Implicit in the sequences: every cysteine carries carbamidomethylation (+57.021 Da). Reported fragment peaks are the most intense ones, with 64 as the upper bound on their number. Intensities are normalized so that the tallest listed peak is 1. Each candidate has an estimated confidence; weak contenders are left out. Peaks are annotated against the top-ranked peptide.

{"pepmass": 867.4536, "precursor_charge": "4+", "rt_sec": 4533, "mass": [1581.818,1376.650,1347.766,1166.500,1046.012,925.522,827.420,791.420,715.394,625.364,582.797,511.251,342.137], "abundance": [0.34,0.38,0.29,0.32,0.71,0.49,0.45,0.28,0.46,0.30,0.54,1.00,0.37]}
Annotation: 1046.012 is y18 2+, 582.797 is b11 2+, 925.522 is y8, 715.394 is y6, 827.420 is b8
Top candidate: NIAGDKIDLHSIVPIGQDPHEYEPLPEDVKK, weak

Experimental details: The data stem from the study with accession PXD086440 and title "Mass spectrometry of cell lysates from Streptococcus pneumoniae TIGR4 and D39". Organisms in this study: Streptococcus pneumoniae TIGR4 and Streptococcus pneumoniae D39. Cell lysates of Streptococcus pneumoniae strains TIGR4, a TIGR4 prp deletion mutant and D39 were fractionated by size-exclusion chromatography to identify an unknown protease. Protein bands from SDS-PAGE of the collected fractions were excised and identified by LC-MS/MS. Conditions of this sample: strain: TIGR4; genotype: wild type; material: cell lysate; extract: size-exclusion fractions 4-5, >10 kDa, SDS-PAGE band. Digestion was done with trypsin. These spectra were measured on Q Exactive HF.